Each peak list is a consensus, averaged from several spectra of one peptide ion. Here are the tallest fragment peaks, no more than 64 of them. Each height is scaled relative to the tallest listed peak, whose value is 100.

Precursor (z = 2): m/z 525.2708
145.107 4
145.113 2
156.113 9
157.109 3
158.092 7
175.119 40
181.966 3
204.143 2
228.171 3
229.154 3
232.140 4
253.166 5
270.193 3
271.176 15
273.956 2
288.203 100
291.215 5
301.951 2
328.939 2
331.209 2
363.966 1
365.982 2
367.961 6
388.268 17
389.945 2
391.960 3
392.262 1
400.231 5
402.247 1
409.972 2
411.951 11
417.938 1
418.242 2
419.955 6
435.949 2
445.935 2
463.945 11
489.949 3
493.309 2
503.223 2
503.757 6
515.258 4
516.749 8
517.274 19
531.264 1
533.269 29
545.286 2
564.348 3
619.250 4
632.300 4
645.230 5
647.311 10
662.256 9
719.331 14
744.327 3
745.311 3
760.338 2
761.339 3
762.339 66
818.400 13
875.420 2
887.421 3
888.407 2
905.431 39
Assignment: (+144.10)-SVSDNDIR
How sure: almost certain
Not ruled out: none
PTMs: an iTRAQ 4-plex tag on the N-terminus
Formula: C39[13C]3H72N13[15N]O17
Calculated monoisotopic mass: 1048.5271 Da
Share of listed intensity explained: 64%
Cleavages seen: 7 of 7
Assigned peaks: [(145.107, "tag ion"), (157.109, "y_1-H2O"), (158.092, "y_1-NH3"), (175.119, "y_1"), (232.140, "b_1"), (270.193, "y_2-H2O"), (271.176, "y_2-NH3"), (288.203, "y_2"), (331.209, "b_2"), (400.231, "b_3-H2O"), (418.242, "b_3"), (515.258, "b_4-H2O"), (517.274, "y_4"), (533.269, "b_4"), (632.300, "y_5"), (647.311, "b_5"), (719.331, "y_6"), (744.327, "b_6-H2O"), (745.311, "b_6-NH3"), (762.339, "b_6"), (818.400, "y_7"), (875.420, "b_7")]

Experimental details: This one is from Plasmodium falciparum. Fragmentation = HCD.